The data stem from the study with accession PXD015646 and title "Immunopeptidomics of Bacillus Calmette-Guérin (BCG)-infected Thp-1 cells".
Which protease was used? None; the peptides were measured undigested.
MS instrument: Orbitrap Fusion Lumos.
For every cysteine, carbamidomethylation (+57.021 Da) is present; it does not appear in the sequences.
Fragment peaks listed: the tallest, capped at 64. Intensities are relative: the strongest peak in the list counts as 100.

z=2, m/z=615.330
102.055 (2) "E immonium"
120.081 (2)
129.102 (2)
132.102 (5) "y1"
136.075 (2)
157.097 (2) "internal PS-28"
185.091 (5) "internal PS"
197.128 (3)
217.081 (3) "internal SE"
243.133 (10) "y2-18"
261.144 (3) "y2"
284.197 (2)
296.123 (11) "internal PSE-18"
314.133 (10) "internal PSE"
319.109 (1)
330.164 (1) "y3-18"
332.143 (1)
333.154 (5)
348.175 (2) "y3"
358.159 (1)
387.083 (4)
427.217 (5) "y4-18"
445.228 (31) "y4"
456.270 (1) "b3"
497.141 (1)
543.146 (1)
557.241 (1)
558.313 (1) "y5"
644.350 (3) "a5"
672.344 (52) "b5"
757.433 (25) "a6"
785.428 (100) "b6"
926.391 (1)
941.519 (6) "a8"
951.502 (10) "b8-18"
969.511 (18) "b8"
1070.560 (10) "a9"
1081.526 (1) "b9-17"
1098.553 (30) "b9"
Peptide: RLWSEIPSEI
Match confidence: 0.99
PTMs: none
Molecular formula: C56H88N14O17
Bonds covered: 6 of 9
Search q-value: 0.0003
Precursor neutral mass: 1228.645 Da
Residues the ladder does not order: R1-W3, S4-E5